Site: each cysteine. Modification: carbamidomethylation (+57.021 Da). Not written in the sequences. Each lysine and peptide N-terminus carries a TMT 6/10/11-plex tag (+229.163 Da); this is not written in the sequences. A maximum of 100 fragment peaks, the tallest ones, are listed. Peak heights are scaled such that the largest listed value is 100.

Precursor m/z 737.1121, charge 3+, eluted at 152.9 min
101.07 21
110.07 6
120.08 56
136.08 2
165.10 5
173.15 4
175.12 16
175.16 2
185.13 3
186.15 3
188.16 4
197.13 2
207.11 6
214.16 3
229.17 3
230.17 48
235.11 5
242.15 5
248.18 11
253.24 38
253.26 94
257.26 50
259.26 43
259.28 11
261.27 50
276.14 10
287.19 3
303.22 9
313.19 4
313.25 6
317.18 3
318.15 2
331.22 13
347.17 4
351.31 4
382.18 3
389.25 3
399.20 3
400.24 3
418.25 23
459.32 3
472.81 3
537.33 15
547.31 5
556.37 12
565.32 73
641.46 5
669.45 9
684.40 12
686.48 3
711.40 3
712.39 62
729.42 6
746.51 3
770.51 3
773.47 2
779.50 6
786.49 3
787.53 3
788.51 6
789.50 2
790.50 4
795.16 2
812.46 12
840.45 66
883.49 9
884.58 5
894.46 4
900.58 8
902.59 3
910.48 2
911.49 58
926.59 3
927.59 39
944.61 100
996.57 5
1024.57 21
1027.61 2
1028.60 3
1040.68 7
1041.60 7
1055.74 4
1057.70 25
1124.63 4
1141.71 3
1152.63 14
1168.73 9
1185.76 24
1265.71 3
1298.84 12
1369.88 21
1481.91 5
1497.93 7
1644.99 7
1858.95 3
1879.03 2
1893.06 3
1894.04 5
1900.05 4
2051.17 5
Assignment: TSFFQALQIPTKITR [99%]
Molecular formula: C97[13C]8H171N23[15N]2O26; Theoretical neutral mass: 2208.3036 Da; Mass error: +4.9 ppm; Observed mass: 2208.314 Da
Ions assigned:
101.07	immonium Q
120.08	immonium F
175.12	y1
185.13	AL internal
207.11	SF-CO internal
214.16	LQ-CO internal
230.17	whole tag
235.11	SF internal
242.15	LQ internal
276.14	FQ internal
303.22	a1
313.19	QAL internal
331.22	b1
347.17	FQA internal
382.18	SFF internal
389.25	y3
400.24	b2-H2O
418.25	b2
459.32	TK internal
472.81	y6++
537.33	a3
547.31	b3-H2O
556.37	PTK internal
565.32	b3
669.45	IPTK internal
684.40	a4
712.39	b4
746.51	y4
770.51	PTKIT internal
812.46	a5
840.45	b5
883.49	a6
894.46	b6-NH3
911.49	b6
927.59	y6-NH3
944.61	y6
1024.57	b7
1040.68	y7-NH3
1057.70	y7
1124.63	a8
1152.63	b8
1168.73	y8-NH3
1185.76	y8
1265.71	b9
1298.84	y9
1369.88	y10

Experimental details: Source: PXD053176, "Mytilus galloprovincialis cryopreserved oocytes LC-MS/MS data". The sample derives from Mytilus galloprovincialis. The peptides result from digestion with trypsin. Spectrometer: LTQ Orbitrap Elite.